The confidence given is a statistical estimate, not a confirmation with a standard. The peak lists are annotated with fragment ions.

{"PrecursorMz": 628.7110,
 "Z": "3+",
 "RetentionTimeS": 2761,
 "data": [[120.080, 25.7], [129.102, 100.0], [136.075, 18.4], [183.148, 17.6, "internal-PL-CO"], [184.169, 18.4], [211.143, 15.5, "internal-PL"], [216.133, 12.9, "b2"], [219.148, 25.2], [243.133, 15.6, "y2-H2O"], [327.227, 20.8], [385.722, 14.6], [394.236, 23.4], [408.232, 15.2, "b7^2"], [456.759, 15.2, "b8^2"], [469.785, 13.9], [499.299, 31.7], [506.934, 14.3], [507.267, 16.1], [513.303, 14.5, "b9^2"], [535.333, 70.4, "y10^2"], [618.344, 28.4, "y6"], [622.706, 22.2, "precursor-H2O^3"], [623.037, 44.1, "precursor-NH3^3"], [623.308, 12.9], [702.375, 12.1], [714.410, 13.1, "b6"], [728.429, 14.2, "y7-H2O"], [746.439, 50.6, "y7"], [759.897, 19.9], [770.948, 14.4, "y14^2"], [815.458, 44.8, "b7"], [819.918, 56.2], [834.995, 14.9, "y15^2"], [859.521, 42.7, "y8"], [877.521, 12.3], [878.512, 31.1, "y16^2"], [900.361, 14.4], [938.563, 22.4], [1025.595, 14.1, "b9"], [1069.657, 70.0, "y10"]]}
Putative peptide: KSKEQLTPLIKKAGTEL
Conf.: secure
Mass error: +1.1 ppm | Intensity explained: 55% | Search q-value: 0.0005 | Protein match: Apolipoprotein A-II (APOA2, P02652) | Observed mass: 1883.111 Da

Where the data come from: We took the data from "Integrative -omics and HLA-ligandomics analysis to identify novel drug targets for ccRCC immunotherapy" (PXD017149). The sample analysed here came from Homo sapiens. Sample details: material: tumor tissue; clinical group: clear cell renal cell carcinoma; extract: HLA class II peptides (Tü39 and L243 immunoprecipitation). Protease digestion: not performed. Instrument: LTQ Orbitrap, HCD.